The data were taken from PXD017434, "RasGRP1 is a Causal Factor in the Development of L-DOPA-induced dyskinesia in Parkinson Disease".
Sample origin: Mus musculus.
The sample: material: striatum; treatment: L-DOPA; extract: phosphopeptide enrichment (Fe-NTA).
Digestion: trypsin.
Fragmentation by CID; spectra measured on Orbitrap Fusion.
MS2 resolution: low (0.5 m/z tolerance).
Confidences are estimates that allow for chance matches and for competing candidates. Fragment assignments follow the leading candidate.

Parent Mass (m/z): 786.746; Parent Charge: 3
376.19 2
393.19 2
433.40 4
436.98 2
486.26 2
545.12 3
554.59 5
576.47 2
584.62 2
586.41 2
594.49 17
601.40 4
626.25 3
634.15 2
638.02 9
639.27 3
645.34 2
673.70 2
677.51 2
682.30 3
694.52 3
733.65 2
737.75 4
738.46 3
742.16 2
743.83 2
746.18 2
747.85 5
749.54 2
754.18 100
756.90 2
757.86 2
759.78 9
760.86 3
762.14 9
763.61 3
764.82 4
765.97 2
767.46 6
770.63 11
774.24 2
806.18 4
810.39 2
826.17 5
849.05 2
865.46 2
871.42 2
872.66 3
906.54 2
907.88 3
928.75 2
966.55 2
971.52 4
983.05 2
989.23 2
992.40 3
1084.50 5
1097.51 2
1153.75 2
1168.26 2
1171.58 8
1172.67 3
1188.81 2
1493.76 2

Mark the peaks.
prec-H3PO4+++ at 754.18 | y8++ at 594.49 | y9++ at 638.02 | b8+ at 1171.58 | y5-H3PO4+ at 767.46 | b7+ at 1084.50 | b6+ at 971.52 | y5++ at 433.40 | y3+ at 601.40 | b8+ 13C at 1172.67 | y10++ at 694.52 | b11-H2O++ at 738.46 | y5+ at 865.46 | b11+ at 1493.76

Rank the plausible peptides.
[TMT6plex]-EQQAWVISPPQPS[Phospho]PQK[TMT6plex]
Match probability: 99%

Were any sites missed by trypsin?
No site was missed.

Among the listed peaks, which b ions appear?
b6, b7, b8 and b11.

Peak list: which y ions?
y3, y5, y8, y9 and y10.

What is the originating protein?
Calmodulin-regulated spectrin-associated protein 2 (Camsap2, Q8C1B1), residues 898 to 913.